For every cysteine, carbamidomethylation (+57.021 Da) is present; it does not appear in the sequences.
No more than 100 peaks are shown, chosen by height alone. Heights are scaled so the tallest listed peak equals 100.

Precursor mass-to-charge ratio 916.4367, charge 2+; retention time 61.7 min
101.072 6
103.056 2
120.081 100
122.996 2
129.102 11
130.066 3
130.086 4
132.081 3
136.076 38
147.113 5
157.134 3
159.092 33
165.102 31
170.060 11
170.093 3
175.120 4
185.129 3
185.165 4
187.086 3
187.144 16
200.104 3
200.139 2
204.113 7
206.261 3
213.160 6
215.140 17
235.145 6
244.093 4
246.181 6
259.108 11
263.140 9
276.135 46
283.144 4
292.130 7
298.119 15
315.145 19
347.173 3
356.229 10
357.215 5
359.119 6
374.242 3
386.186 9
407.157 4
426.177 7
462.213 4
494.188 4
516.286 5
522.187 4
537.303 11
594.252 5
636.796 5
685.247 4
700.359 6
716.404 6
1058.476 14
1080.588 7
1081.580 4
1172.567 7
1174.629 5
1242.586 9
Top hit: FQWQAIDGADYYQVK
How sure: very strong, 99%
Chemical formula: C86H118N20O25
Explained intensity: 62%
Observed mass: 1830.859 Da
Matched peaks: 147.113 y1; 246.181 y2; 374.242 y3; 537.303 y4; 700.359 y5; 1058.476 y9; 1242.586 y11; 276.135 b2; 462.213 b3; 129.102 y1-H2O; 130.086 y1-NH3; 356.229 y3-H2O; 357.215 y3-NH3; 259.108 b2-NH3; 157.134 int(AI-CO); 185.129 int(AI); 200.104 int(QA); 244.093 int(DGA); 292.130 int(YQ); 315.145 int(QW); 359.119 int(DGAD); 407.157 int(GADY); 101.072 imm(Q); 120.081 imm(F); 136.076 imm(Y); 159.092 imm(W)

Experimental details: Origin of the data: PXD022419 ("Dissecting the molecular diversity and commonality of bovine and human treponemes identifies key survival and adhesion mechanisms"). The proteins underwent trypsin digestion. Acquisition instrument: Q Exactive.